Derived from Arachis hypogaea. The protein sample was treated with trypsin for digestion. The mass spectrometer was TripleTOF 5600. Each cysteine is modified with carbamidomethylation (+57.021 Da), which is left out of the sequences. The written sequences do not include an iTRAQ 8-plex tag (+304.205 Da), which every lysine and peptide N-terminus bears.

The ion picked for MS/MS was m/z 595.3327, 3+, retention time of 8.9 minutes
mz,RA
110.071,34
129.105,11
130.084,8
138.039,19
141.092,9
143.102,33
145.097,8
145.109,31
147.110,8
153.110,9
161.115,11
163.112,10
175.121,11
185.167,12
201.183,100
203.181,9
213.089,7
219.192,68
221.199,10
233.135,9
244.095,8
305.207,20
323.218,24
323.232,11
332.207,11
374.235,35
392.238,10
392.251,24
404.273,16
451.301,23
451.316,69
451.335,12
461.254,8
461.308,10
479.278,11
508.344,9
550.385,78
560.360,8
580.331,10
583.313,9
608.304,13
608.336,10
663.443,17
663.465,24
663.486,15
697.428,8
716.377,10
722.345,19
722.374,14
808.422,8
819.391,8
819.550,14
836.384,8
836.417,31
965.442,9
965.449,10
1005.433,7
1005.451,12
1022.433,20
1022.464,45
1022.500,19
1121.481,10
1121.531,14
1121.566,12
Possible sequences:
* SSENNEGVIVK (confidence 99%)
Theoretical neutral mass: 1782.9937 Da
Share of listed intensity explained: 31%
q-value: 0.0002
Precursor neutral mass: 1782.976 Da
Residues whose order the peaks leave open: E3-N4
Peak identities: 550.385 y2, 451.316 y1, 1022.464 b7, 836.417 b5, 663.465 y3, 392.251 b1, 1121.531 b8, 819.550 y5, 722.374 b4, 1005.451 b7-NH3, 479.278 b2, 580.331 a3, 965.449 b6, 819.391 b5-NH3